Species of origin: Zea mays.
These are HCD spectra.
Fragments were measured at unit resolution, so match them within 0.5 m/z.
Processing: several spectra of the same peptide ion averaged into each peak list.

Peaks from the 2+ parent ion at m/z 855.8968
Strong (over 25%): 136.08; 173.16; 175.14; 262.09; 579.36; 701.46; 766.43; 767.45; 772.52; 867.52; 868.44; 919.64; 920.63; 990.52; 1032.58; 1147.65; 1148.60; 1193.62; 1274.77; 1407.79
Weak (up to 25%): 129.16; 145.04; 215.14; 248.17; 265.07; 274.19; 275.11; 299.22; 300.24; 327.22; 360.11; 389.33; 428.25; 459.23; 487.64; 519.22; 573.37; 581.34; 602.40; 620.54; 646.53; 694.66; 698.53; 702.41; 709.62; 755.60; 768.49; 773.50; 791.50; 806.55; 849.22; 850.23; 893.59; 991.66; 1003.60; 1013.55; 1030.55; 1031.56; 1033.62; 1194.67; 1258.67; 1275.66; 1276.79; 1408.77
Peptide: SSTC[+57.0215]QDLFAQNNAVR (0.99)
Molecular formula: C69H111N23O26S; Matched intensity: 37%; Cleavages seen: 9 of 14; Residues the ladder does not order: S1-C4, N12-A13, V14-R15
Interpreted peaks: 772.52 -> y7; 919.64 -> y8; 1032.58 -> y9; 1147.65 -> y10; 920.63 -> y8 iso1; 701.46 -> y6; 175.14 -> y1 or b2; 1148.60 -> y10 iso1; 1275.66 -> y11; 773.50 -> y7 iso1; 573.37 -> y5; 1033.62 -> y9 iso1; 248.17 -> a3; 1258.67 -> y11-NH3; 1276.79 -> y11 iso1; 702.41 -> y6 iso1; 274.19 -> y2; 459.23 -> y4; 327.22 -> y3-H2O